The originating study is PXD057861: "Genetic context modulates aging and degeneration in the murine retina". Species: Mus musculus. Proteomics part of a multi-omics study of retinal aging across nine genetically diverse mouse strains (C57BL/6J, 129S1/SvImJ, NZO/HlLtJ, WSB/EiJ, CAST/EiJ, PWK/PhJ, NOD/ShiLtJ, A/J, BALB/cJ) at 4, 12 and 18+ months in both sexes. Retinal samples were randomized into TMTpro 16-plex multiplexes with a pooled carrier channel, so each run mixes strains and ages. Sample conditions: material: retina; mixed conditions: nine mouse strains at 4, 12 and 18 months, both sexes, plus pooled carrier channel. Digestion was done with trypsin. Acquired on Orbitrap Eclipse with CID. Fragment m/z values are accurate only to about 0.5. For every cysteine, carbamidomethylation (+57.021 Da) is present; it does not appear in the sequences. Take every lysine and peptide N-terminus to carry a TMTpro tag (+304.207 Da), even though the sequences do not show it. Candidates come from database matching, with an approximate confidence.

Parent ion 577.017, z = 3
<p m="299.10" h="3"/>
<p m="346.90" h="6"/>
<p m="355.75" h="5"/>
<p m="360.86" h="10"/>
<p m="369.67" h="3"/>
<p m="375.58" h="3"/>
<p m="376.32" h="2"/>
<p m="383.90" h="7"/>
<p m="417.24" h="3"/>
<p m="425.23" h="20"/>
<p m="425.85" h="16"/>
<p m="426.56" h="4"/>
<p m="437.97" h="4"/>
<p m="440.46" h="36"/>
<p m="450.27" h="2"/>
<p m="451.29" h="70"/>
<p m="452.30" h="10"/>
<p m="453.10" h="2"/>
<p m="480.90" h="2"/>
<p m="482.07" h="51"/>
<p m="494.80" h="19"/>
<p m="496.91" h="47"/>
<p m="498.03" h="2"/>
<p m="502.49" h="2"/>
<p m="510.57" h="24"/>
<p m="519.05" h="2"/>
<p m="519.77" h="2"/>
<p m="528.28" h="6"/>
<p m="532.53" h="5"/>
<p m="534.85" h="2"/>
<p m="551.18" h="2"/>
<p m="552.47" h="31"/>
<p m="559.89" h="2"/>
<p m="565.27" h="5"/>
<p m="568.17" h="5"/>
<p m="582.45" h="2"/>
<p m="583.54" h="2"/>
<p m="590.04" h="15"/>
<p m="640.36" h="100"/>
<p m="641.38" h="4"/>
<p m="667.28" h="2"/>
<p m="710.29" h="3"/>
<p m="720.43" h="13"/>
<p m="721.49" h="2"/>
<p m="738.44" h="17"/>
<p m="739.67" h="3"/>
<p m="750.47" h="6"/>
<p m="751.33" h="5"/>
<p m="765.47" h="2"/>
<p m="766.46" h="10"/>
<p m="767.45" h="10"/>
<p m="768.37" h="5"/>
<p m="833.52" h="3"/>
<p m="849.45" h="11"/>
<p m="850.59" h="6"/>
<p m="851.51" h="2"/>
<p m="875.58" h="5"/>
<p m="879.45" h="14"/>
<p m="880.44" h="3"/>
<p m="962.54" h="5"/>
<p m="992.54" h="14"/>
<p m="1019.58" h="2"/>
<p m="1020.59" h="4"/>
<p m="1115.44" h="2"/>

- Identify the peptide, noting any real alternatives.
  GIFQVLGQMK
Confidence: near certain

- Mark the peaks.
  - 355.75: y3 2+
- 425.23: b5 2+
- 440.46: y5 2+
- 451.29: y1
- 452.30: y1 13C
- 482.07: b6 2+
- 510.57: b7 2+
- 582.45: y2
- 640.36: b9 2+
- 710.29: y3
- 750.47: b4
- 767.45: y4
- 768.37: y4 13C
- 849.45: b5
- 850.59: b5 13C
- 1019.58: b7

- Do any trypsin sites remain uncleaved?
  None.

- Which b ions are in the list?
  b4, b5, b6, b7 and b9.

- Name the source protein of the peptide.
  T-complex protein 11 (Tcp11, Q01755), residues 258 to 267.

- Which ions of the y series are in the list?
  y1, y2, y3, y4 and y5.